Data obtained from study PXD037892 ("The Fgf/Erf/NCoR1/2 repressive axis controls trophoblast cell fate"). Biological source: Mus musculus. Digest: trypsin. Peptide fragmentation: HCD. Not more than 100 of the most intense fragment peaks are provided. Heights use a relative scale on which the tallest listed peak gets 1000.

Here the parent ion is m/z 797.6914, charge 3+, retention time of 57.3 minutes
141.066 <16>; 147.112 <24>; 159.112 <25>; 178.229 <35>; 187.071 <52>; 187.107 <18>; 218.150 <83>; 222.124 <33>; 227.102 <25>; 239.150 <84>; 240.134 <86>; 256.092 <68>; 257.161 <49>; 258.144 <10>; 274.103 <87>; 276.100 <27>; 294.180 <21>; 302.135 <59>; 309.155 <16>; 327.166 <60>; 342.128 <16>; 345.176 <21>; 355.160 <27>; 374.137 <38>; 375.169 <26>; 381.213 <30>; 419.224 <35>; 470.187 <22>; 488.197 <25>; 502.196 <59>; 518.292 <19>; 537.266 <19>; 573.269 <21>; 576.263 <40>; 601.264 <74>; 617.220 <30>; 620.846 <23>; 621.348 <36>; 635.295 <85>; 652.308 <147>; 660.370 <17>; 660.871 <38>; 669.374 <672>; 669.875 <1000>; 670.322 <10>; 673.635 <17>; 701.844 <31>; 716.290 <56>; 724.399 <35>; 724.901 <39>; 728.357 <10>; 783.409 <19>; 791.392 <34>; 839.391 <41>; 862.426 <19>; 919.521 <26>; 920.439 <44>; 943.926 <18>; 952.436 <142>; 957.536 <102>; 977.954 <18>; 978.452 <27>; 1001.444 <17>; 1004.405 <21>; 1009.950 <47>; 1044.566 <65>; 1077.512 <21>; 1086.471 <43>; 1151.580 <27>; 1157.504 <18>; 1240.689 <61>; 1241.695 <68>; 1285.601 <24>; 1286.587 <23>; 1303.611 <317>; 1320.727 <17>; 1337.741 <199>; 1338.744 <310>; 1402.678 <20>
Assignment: ADSVDPEM(+15.99)QVPENTASKGEGDAK (0.99)
Theoretical neutral mass: 2390.0544 Da; Precursor mass error: -0.8 ppm; Matched intensity: 31%; Bonds covered: 14 of 22; Protein's organism: Mus musculus; Observed mass: 2390.052 Da; Order taken from the database: A1-D2, P6-E7, M8-Q9, P11-E12, N13-T14, S16-K17, G18-E19, G20-D21
Annotation: 147.112 -> y1 | 187.071 -> b2 | 218.150 -> y2 | 256.092 -> b3-H2O | 274.103 -> b3 | 302.135 -> internal DSV | 342.128 -> internal DPE | 355.160 -> b4-H2O | 374.137 -> internal PEM(+15.99) | 375.169 -> internal M(+15.99)QV | 470.187 -> b5-H2O | 488.197 -> b5 | 502.196 -> internal PEM(+15.99)Q | 576.263 -> y6 | 601.264 -> internal PEM(+15.99)QV | 652.308 -> y13++ | 701.844 -> y14++ | 791.392 -> y8 | 839.391 -> y16++ | 862.426 -> y9 | 920.439 -> y18-CH4SO++ | 943.926 -> y18-NH3++ | 952.436 -> y18++ | 977.954 -> y19-CH4SO++ | 978.452 -> y19-CH4SO++ isotope | 1001.444 -> b19++ | 1009.950 -> y19++ | 1077.512 -> y11 | 1285.601 -> y13-H2O | 1286.587 -> y13-NH3 | 1303.611 -> y13 | 1402.678 -> y14